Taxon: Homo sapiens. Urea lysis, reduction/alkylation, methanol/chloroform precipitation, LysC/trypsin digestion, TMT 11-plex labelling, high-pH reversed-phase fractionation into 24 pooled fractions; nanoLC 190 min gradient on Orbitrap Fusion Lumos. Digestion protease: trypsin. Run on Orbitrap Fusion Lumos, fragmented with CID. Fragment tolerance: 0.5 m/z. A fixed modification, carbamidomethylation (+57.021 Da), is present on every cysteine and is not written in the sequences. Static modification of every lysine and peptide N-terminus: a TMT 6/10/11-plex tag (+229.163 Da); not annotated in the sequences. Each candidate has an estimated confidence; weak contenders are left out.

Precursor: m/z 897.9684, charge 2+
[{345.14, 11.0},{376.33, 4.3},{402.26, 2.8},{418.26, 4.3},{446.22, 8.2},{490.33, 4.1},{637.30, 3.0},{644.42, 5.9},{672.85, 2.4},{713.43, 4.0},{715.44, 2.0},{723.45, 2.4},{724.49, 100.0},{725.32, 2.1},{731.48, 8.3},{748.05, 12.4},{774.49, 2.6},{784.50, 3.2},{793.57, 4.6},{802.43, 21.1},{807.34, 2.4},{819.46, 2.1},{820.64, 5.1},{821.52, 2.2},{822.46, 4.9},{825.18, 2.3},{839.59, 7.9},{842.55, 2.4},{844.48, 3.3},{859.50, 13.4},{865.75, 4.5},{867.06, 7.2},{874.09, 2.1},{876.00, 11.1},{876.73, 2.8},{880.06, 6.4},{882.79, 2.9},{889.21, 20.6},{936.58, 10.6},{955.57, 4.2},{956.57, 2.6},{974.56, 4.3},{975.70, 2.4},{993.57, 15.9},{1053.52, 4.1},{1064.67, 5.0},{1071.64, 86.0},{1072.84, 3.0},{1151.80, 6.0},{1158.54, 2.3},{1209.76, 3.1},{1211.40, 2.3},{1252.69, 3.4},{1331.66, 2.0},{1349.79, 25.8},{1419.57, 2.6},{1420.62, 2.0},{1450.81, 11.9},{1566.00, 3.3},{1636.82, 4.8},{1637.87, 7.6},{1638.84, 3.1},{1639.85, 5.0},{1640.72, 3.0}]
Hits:
1) DTPTSAGPN[+0.9840]SFNK (0.99)
Modifications: deamidation on N9; Elemental formula: C72[13C]8H125N17[15N]2O27; Intensity explained: 75%; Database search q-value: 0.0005; Source protein: PEST proteolytic signal-containing nuclear protein (PCNP, Q8WW12); Protein positions: 138-150; Organism: Homo sapiens; Stretches of unproven order: none
Identified fragments: b(1) 345.14 | y(1) 376.33 | a(2) 418.26 | b(2) 446.22 | y(2) 490.33 | b(4) 644.42 | b(5)-18 713.43 | y(4) 724.49 | y(4) isotope 725.32 | b(5) 731.48 | a(6) 774.49 | b(6)-18 784.50 | b(6) 802.43 | y(5)-17 822.46 | y(5) 839.59 | b(7) 859.50 | p-18^2 889.21 | y(6) 936.58 | b(8) 956.57 | y(7) 993.57 | b(9)-18 1053.52 | y(8) 1064.67 | b(9) 1071.64 | y(9) 1151.80 | b(10) 1158.54 | y(10) 1252.69 | y(11)-18 1331.66 | y(11) 1349.79 | y(12) 1450.81